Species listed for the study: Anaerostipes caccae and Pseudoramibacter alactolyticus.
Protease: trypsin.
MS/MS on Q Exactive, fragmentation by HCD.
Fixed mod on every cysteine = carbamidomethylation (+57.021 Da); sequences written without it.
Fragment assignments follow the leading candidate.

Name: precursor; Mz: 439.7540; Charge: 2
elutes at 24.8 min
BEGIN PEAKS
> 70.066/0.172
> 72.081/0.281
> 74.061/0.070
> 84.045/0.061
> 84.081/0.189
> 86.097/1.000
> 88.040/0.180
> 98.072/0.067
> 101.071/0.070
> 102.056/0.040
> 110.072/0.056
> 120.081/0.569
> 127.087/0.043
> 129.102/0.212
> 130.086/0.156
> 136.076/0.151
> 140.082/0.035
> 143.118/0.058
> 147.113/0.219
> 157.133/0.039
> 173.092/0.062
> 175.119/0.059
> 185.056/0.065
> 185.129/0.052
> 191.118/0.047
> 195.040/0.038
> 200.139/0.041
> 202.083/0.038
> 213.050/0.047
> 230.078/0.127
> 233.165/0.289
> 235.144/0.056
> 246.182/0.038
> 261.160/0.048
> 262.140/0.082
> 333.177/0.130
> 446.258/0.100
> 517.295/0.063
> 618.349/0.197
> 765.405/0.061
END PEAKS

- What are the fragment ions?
  147.113 → y1+ +K
262.140 → y2+ +D
333.177 → y3+ +A
446.258 → y4+ +I
517.295 → y5+ +A
618.349 → y6+ +T
765.405 → y7+ +F
261.160 → b2+ +LF
129.102 → y1-H2O+
130.086 → y1-NH3+
233.165 → a2+
157.133 → int(AI-CO)
173.092 → int(TA)
185.129 → int(AI)
74.061 → immonium T
84.081 → immonium K-NH3
86.097 → immonium L/I
88.040 → immonium D
120.081 → immonium F

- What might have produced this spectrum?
  LFTAIADK
Probability correct: 99%